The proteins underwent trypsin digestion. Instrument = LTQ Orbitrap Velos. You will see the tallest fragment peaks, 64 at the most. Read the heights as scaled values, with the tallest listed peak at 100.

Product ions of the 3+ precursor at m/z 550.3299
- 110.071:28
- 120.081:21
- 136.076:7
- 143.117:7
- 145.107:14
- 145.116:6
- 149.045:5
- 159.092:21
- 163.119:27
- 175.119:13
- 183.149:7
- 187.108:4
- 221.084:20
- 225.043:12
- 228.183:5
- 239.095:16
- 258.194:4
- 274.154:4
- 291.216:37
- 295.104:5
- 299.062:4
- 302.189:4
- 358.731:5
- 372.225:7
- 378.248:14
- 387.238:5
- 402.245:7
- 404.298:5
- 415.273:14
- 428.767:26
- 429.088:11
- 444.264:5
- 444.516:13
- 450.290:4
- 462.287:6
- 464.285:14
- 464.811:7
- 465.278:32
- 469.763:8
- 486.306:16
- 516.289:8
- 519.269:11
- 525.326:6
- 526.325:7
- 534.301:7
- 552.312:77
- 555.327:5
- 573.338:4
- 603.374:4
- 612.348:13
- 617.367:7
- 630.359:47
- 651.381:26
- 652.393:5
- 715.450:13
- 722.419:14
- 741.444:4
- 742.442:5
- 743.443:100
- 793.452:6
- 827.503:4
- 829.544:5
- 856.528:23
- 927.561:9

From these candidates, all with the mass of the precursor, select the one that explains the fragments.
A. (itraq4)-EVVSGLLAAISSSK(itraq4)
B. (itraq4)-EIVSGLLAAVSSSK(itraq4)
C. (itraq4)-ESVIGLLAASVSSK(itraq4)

(B)

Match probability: 0.99
Marked peaks: 187.108 is internal VS, 274.154 is b1, 291.216 is y1, 378.248 is y2, 387.238 is b2, 465.278 is y3, 486.306 is b3, 534.301 is y4-H2O, 552.312 is y4, 555.327 is b4-H2O, 573.338 is b4, 612.348 is b5-H2O, 630.359 is b5, 651.381 is y5, 715.450 is a6, 722.419 is y6, 743.443 is b6, 793.452 is y7, 856.528 is b7, 927.561 is b8